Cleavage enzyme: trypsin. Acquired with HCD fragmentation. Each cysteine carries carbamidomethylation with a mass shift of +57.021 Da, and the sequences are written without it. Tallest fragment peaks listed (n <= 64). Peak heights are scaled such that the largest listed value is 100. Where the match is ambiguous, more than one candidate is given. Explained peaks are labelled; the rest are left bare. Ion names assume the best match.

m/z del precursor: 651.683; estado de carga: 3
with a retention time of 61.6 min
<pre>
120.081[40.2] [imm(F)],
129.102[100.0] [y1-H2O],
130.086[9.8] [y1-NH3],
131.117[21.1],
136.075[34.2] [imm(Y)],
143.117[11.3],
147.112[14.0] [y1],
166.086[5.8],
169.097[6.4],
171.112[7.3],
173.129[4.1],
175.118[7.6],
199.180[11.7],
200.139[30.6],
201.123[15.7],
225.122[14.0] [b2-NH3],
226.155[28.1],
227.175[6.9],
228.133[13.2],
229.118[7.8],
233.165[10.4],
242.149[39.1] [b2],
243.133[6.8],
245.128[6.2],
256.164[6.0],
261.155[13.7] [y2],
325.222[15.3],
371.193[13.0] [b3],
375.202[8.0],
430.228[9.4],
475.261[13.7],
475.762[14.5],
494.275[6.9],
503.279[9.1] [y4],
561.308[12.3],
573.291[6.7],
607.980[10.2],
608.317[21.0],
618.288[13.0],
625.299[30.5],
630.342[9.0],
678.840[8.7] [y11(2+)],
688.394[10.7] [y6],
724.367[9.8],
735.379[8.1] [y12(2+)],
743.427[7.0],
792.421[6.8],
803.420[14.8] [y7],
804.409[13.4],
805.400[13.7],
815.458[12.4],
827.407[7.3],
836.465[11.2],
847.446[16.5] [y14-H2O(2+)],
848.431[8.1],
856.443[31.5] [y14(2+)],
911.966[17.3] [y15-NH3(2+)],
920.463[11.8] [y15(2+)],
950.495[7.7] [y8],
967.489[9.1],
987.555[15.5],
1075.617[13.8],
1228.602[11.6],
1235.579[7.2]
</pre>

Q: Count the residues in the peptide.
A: Its length is 16 residues.

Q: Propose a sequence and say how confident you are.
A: IQELLKDYFDGKELNK (99%)

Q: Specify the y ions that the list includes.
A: y1, y2, y4, y6, y7, y8, y11, y12, y14 and y15.

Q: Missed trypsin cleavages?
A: 2; cleavage was missed after K6 and K12.

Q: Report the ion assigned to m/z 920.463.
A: For m/z 920.463, the assignment is y15(2+): the last 15 residues (QELLKDYFDGKELNK), charge 2+.